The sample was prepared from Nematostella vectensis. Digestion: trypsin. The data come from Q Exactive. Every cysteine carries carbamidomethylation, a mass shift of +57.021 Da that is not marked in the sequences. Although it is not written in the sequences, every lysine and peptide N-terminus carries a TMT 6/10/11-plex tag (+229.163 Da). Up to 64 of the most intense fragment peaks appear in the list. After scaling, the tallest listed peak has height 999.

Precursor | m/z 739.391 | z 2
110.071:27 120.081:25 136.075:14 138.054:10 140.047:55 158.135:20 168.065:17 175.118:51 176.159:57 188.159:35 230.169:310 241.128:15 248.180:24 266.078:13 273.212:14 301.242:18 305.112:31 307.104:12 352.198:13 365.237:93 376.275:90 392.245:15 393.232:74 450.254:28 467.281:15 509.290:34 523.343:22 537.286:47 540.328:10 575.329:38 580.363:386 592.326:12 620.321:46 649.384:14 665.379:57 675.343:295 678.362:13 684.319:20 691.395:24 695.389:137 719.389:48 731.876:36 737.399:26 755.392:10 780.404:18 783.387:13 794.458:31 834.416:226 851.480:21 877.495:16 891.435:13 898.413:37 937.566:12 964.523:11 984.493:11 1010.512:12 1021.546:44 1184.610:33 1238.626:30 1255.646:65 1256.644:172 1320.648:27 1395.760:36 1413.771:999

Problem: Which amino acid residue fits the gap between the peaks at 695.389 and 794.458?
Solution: With a residue mass of 99.068, valine (V) matches the gap of 99.069.

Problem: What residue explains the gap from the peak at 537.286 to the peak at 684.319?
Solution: The residue mass of methionine (M) with oxidation is 147.035, which matches the gap of 147.033.

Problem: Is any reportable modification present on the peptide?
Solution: Modified: yes (oxidation on M4 and deamidation on N6).

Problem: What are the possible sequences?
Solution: YGSM(ox)VN(deam)GFK, 0.99

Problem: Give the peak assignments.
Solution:
120.081  imm(F)
136.075  imm(Y)
230.169  cleaved tag
365.237  a1
376.275  y1
393.232  b1
450.254  b2
509.290  a3
523.343  y2
537.286  b3
580.363  y3
620.321  b4-CH4SO
678.362  y4-NH3
684.319  b4
695.389  y4
719.389  b5-CH4SO
755.392  a5
783.387  b5
794.458  y5
834.416  b6-CH4SO
877.495  y6-CH4SO
891.435  b7-CH4SO
898.413  b6
964.523  y7-CH4SO
1010.512  y7-H2O
1021.546  y8-CH4SO